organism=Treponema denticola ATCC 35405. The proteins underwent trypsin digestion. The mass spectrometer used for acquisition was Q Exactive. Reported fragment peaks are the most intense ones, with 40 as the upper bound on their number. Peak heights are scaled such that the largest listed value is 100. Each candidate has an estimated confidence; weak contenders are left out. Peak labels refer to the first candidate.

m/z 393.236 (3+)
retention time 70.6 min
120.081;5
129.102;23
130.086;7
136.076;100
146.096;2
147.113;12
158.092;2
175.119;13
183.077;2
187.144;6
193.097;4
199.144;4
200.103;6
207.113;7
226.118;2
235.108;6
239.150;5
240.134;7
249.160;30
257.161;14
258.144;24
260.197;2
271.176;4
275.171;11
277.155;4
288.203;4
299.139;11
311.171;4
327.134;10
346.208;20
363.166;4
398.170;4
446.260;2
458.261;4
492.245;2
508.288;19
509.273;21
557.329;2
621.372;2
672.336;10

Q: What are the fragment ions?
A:
ion	m/z
immonium Y	136.076
y4	508.288
y1	175.119
a2	187.144
b4	458.261
y2-NH3	271.176
y2	288.203
b5	557.329
y1-NH3	158.092
y5	621.372

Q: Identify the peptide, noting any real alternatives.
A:
- TLKDVLGYLR (99%)

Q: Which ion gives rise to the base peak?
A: m/z: 136.076 | Ion: immonium Y | Description: the immonium ion of tyrosine

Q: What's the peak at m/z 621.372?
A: m/z: 621.372 | Ion: y5 | Description: the last 5 residues (LGYLR), charge 1+